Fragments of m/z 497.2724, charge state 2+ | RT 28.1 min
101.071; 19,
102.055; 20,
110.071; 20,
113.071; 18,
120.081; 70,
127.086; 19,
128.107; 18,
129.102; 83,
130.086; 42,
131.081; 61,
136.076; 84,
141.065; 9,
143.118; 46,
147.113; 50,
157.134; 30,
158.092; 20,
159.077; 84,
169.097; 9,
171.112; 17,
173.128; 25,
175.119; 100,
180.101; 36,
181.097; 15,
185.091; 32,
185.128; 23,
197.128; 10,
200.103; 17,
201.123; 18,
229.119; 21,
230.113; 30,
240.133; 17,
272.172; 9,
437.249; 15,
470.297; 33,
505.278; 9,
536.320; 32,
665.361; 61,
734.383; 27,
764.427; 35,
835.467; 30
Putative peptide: SAAVEVYVR
Confidence: 99%
Modifications: none
Monoisotopic mass: 992.5291 Da
Error: +1.2 ppm
Explained intensity: 52%
Assignments:
y1 175.119
Imm-Y 136.076
b2 159.077
a2 131.081
y5 665.361
internal AV-CO 143.118
y6 764.427
y4 536.320
y7 835.467
b3 230.113
internal VE 229.119
Imm-E 102.055
y1-NH3 158.092
internal VE-CO 201.123
internal AV 171.112
y3 437.249
b2-H2O 141.065

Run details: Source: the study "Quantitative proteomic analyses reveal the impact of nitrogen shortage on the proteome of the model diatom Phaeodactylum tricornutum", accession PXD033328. Sample from Phaeodactylum tricornutum. 20 µg protein stacked in NuPAGE gel, in-gel trypsin digestion, tip-based strong cation exchange into 4 fractions, C18 desalting; nanoLC (Reprosil C18, 140 min gradient) on Q Exactive HF, data-dependent MS/MS. Recorded for this sample: strain: Pt1 CCMP2561; material: cells; time: 7 days. The digesting enzyme was trypsin. Data were collected with HCD fragmentation on Q Exactive HF.